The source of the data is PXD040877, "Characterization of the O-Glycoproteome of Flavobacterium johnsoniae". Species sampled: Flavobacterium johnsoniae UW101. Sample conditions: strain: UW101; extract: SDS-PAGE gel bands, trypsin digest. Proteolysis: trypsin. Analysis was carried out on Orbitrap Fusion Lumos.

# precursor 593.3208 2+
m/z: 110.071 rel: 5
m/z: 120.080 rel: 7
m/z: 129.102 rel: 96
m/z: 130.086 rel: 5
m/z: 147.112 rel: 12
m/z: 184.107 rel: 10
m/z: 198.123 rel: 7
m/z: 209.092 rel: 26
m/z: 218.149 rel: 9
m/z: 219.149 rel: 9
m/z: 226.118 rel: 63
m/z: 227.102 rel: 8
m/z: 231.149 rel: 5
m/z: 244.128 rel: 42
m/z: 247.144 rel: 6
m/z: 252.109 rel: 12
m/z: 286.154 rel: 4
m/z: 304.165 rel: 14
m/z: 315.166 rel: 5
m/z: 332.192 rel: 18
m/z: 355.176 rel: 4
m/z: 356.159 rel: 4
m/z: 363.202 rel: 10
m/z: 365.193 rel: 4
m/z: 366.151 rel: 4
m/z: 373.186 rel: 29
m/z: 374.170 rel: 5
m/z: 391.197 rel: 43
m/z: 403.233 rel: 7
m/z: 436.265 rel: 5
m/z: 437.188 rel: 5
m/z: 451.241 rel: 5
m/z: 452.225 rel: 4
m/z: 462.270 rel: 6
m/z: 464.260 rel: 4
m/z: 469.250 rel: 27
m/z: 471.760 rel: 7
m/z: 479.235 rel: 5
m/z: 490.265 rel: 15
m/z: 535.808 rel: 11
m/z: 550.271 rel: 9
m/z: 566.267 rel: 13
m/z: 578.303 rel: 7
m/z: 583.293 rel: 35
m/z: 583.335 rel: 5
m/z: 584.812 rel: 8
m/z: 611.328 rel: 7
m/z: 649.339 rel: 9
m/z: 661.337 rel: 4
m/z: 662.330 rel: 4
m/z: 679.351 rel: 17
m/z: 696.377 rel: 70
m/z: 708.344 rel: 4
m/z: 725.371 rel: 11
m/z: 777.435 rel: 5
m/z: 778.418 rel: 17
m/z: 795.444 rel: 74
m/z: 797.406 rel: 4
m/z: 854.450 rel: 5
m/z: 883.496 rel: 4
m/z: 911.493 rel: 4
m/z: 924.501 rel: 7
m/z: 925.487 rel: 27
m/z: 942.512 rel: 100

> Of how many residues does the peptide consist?
10 residues.

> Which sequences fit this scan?
DKFVLNHNAK
Match confidence: very high, 99%
Not ruled out: -

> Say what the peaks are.
110.071 H immonium, 120.080 F immonium, 129.102 y1-H2O, 130.086 y1-NH3, 147.112 y1, 218.149 y2, 219.149 internal FV-CO, 226.118 b2-H2O, 227.102 b2-NH3, 244.128 b2, 247.144 internal FV, 252.109 internal NH, 315.166 y3-NH3, 332.192 y3, 363.202 a3, 365.193 internal LNH, 366.151 internal NHN, 373.186 b3-H2O, 374.170 b3-NH3, 391.197 b3, 437.188 internal NHNA, 451.241 y4-H2O, 452.225 y4-NH3, 462.270 a4, 464.260 internal VLNH, 469.250 y4, 471.760 y8++, 479.235 internal LNHN, 490.265 b4, 535.808 y9++, 566.267 y5-NH3, 583.293 y5, 584.812 p-NH3++, 679.351 y6-NH3, 696.377 y6, 778.418 y7-NH3, 795.444 y7, 854.450 b7, 925.487 y8-NH3, 942.512 y8

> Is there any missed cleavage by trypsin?
missed=1; after K2.

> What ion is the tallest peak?
The signal at m/z 942.512 is annotated y8: the last 8 residues (FVLNHNAK), charge 1+.

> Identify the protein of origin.
Metallophosphoesterase (Fjoh_4929, A5FA43), residues 776 to 785.